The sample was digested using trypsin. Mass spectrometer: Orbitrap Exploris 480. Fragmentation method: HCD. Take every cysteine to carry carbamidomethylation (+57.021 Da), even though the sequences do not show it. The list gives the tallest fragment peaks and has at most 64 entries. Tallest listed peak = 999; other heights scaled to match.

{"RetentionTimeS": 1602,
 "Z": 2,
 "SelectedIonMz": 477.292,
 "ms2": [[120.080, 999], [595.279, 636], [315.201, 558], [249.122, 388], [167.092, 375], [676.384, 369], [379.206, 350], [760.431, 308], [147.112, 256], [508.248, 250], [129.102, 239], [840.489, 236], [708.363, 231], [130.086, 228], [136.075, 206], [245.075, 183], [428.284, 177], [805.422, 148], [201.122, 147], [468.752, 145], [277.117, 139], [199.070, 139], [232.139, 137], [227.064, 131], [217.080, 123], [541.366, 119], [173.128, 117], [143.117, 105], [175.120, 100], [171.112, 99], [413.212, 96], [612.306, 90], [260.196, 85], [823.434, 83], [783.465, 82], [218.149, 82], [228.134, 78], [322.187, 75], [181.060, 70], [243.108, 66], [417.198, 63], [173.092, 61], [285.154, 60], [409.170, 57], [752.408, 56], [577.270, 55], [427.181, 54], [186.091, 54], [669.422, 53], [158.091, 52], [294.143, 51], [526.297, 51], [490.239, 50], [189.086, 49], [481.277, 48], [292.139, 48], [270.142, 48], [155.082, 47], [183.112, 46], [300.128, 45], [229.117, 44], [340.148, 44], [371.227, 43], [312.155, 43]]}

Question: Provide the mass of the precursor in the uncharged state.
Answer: A neutral mass of 952.569 Da follows from (m/z − 1.00728) × 2.

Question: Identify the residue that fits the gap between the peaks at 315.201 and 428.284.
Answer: The residue mass of leucine or isoleucine (L/I) is 113.084, which matches the gap of 113.083.

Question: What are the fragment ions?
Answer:
129.102 y1-H2O+
130.086 y1-NH3+
143.117 a2+
147.112 y1+
171.112 b2+
201.122 y2-NH3+
218.149 y2+
285.154 b3+
300.128 int(GNQ)
315.201 y3+
413.212 b4+
428.284 y4+
526.297 b5+
541.366 y5+
669.422 y6+
783.465 y7+
840.489 y8+

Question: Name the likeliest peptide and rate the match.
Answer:
1. LGNQILPAK, confident